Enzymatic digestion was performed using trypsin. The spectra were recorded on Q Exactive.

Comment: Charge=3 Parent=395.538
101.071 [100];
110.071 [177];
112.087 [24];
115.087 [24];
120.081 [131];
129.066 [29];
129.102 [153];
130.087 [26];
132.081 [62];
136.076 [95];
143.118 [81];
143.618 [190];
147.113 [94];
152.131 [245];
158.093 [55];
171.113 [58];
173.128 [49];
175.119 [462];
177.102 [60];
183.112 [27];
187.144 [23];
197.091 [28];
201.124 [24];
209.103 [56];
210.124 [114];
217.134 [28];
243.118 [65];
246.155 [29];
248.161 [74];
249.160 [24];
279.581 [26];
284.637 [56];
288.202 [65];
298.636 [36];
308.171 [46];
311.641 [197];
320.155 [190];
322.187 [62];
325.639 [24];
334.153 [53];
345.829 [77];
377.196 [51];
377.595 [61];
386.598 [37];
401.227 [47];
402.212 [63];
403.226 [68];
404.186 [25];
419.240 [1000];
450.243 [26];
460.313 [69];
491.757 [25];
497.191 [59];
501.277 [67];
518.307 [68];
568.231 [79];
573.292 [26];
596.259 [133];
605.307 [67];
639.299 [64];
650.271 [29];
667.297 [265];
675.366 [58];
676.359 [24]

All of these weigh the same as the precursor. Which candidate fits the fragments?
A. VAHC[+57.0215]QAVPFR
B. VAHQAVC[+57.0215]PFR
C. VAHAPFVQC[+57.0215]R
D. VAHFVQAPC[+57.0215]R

Answer: A, VAHC[+57.0215]QAVPFR. b and y ions matched in the spectrum: 11 for A, 6 for B, 3 for C and 3 for D.

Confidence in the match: 99%
Matched peaks:
419.240: y3
175.119: y1
667.297: b6
110.071: imm. H
596.259: b5
120.081: imm. F
210.124: y3^2
101.071: imm. Q
143.118: a2
518.307: y4
639.299: a6
402.212: y3-NH3
322.187: y2
497.191: AHC[+57.0215]Q internal
171.113: b2
209.103: AH internal
158.093: y1-NH3
334.153: b6^2
401.227: y3-H2O
308.171: b3
298.636: b5^2
650.271: b6-NH3
325.639: b6-NH3^2
112.087: imm. R-NH3